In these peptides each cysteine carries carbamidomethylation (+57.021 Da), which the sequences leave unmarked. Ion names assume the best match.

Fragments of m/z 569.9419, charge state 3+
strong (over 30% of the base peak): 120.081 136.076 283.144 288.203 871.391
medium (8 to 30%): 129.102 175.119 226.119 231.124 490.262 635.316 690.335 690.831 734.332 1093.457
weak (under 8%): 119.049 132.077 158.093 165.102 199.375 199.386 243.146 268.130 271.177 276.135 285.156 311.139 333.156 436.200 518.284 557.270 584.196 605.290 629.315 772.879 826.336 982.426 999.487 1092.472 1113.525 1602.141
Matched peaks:
175.119,y1 +R
288.203,y2 +I
490.262,y4 +SD
605.290,y5 +D
734.332,y6 +E
871.391,y7 +H
436.200,y7^2+
999.487,y8 +K
1113.525,y9 +N
557.270,y9^2+
635.316,y11^2+ +GV
772.879,y13^2+ +FQ
311.139,b2 +YF
158.093,y1-NH3
271.177,y2-NH3
690.335,y12-H2O^2+
690.831,y12-NH3^2+
283.144,a2
243.146,NK internal
276.135,FQ internal
285.156,QGV internal
333.156,FQG internal
120.081,F immonium
136.076,Y immonium
Leading candidate: YFQGVNKHEDSDIR
Confidence: 99%
Modifications: none; Chemical formula: C74H110N22O25; Theoretical neutral mass: 1706.8012 Da; Error: +1.5 ppm; Explained intensity: 81%; From protein: Beta-glucuronidase (Gusb, P06760); Observed mass: 1706.804 Da; Order not fixed by the main ion series: G4-V5, S11-D12

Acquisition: The sample was sourced from Rattus norvegicus. The sample: method: nanoLC-MS/MS, data-dependent acquisition, label-free. Digestion: trypsin.